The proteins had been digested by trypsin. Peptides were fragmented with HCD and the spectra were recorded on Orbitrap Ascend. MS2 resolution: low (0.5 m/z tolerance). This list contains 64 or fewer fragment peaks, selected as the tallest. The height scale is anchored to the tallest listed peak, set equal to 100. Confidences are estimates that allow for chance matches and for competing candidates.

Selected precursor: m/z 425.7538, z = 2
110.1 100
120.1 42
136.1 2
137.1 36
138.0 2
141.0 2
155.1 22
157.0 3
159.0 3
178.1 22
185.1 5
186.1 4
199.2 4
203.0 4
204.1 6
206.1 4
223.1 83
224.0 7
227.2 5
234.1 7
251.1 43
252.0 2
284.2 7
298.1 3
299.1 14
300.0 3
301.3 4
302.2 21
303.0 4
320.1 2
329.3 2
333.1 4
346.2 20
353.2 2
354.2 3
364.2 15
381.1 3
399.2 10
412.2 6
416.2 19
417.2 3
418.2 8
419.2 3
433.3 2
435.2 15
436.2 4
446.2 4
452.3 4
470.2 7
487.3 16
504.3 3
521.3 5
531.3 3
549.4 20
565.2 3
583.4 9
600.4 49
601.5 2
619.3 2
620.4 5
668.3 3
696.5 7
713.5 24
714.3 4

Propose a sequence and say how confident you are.
  HILANFK(+8) (0.99)

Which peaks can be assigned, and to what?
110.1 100 ?
120.1 42 imm. F
136.1 2 ?
137.1 36 y1-H2O
138.0 2 ?
141.0 2 ?
155.1 22 y1
157.0 3 ?
159.0 3 ?
178.1 22 ?
185.1 5 ?
186.1 4 ?
199.2 4 ?
203.0 4 ?
204.1 6 ?
206.1 4 ?
223.1 83 a2
224.0 7 ?
227.2 5 ?
234.1 7 ?
251.1 43 b2
252.0 2 ?
284.2 7 y2-H2O
298.1 3 ?
299.1 14 ?
300.0 3 ?
301.3 4 ?
302.2 21 y2
303.0 4 ?
320.1 2 ?
329.3 2 ?
333.1 4 ?
346.2 20 b3-H2O
353.2 2 ?
354.2 3 ?
364.2 15 b3
381.1 3 ?
399.2 10 y3-NH3
412.2 6 ?
416.2 19 y3
417.2 3 ?
418.2 8 ?
419.2 3 ?
433.3 2 ?
435.2 15 b4
436.2 4 b4 iso1
446.2 4 ?
452.3 4 ?
470.2 7 y4-NH3
487.3 16 y4
504.3 3 ?
521.3 5 a5
531.3 3 b5-H2O
549.4 20 b5
565.2 3 ?
583.4 9 y5-NH3
600.4 49 y5
601.5 2 y5 iso1
619.3 2 ?
620.4 5 ?
668.3 3 a6
696.5 7 ?
713.5 24 y6
714.3 4 y6 iso1